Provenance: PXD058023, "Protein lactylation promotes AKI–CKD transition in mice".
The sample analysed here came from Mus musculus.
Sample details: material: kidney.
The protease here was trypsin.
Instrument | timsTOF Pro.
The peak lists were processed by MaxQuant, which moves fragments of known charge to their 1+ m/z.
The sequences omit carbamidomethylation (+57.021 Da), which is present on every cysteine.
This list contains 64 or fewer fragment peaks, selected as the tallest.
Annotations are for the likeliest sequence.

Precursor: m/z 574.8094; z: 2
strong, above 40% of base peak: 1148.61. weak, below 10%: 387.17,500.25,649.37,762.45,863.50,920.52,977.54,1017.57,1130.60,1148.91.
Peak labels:
649.37 → y4
762.45 → y5 +I
977.54 → y8 +SAG
387.17 → b5
500.25 → b6 +I
1148.61 → p
Best match: GNSAGIK[+86.0368]LM[+15.9949]R
How sure: tentative